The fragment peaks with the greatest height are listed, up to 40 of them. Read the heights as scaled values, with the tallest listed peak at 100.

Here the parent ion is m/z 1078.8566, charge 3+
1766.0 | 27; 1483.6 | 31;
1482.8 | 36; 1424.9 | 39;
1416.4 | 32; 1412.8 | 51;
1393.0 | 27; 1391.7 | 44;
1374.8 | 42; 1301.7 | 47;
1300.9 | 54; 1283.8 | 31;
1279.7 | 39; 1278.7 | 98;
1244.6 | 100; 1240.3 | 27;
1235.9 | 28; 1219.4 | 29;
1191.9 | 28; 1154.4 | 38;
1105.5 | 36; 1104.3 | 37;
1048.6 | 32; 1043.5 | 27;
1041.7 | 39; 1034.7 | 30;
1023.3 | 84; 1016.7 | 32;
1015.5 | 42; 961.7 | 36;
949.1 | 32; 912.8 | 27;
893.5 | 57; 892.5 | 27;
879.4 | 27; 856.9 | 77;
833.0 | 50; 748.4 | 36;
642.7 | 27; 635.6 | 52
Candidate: AFDNQYFK[Carbamyl]NLQGGM[Oxidation]GLLSSDQLLFTDPR
Assignment confidence: outside chance
Runners-up: [Carbamyl]-AFDNQYFKNLQGGM[Oxidation]GLLSSDQLLFTDPR, outside chance
Positional isomers that this scan does not fully resolve.
Neutral mass: 3233.548 Da
Fragment matches for the leading candidate:
* 748.4 = y6
* 1104.3 = y9
* 1191.9 = y10
* 1278.7 = y11
* 1391.7 = y12
* 1766.0 = y16
* 833.0 = y22³⁺
* 642.7 = b10²⁺
* 1412.8 = b11
* 1300.9 = b23²⁺
* 1424.9 = b25²⁺
* 1235.9 = b22-NH3²⁺
* 1279.7 = y11 isotope

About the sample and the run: The study's record names Triticum aestivum and [Pennisetum] glaucum subsp. monodii. Conditions of this sample: extract: total protein, SDS-PAGE pre-fractionated, in-gel tryptic digest. Protein digestion was performed with trypsin. Tandem mass spectra were obtained on LTQ Orbitrap Elite by means of CID fragmentation. Fragments were measured at unit resolution, so match them within 0.5 m/z.